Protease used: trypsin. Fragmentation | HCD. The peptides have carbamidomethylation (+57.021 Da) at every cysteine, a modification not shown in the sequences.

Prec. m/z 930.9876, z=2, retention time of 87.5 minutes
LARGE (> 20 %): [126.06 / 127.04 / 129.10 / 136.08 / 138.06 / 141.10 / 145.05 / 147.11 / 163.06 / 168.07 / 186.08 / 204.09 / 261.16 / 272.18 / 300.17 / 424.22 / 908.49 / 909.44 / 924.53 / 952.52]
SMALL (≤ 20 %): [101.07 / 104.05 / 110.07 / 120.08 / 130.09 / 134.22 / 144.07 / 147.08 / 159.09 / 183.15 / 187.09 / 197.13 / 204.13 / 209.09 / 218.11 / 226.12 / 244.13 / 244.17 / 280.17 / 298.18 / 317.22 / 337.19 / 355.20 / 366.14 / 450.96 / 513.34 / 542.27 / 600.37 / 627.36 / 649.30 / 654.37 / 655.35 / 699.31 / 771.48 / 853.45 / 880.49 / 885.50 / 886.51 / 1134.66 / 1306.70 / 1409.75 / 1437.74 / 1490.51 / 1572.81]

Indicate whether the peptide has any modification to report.
Negative.

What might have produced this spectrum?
{"GAQERLPTVPLSGMYNK": "almost certain, 99%"}

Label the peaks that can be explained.
101.07	a2
104.05	imm. M
129.10	y1-H2O
130.09	y1-NH3
136.08	imm. Y
147.11	y1
244.13	y2-NH3
261.16	y2
280.17	internal PTV-H2O
298.18	internal PTV
355.20	internal PLSG
424.22	y3
542.27	b5
627.36	a6
649.30	internal PLSGMY
655.35	b6
699.31	y6
853.45	b8
924.53	a9
952.52	b9
1306.70	b13
1409.75	a14
1437.74	b14

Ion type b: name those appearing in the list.
b5, b6, b8, b9, b13 and b14.

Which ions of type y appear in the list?
y1, y2, y3 and y6.

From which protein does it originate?
Ubiquitin domain-containing protein UBFD1 (Ubfd1, Q78JW9), residues 267 to 283.

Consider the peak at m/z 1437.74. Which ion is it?
For m/z 1437.74, the assignment is b14: the first 14 residues (GAQERLPTVPLSGM), charge 1+.